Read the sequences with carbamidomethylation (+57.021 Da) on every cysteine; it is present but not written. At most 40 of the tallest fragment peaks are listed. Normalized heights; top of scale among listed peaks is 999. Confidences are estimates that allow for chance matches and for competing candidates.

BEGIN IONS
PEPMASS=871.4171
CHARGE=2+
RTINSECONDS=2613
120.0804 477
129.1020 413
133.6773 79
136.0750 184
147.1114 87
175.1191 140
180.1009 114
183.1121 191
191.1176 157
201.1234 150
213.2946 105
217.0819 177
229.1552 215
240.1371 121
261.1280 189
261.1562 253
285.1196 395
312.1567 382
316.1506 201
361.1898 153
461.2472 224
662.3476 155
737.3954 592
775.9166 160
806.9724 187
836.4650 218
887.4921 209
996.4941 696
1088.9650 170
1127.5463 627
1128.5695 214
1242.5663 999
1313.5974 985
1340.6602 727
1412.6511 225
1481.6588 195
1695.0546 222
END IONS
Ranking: {"LSEVADMCVYLASQR": "high, 99%"}
Modified residues: only the fixed ones; Elemental formula: C73H120N20O25S2; Precursor error: +1.2 ppm; Cleavages seen: 8 of 14; Residues whose order the peaks leave open: L1-S2, E3-V4, D6-M7, Y10-L11, A12-Q14
Ion assignments:
mz,ion
175.12,y1 +R
461.25,y4 +ASQ
737.40,y6 +YL
836.47,y7 +V
996.49,y8 +C
1242.57,y10 +DM
1313.60,y11 +A
201.12,b2 +LS
183.11,b2-H2O
312.16,b3-H2O
217.08,internal SE
316.15,internal SEV
136.08,imm Y

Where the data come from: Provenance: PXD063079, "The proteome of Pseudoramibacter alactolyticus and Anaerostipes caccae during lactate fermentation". Species listed for the study: Anaerostipes caccae and Pseudoramibacter alactolyticus. Sample conditions: material: cells; time: mid-exponential phase. The protein sample was treated with trypsin for digestion. The instrument in this experiment was Q Exactive; ions were fragmented by HCD.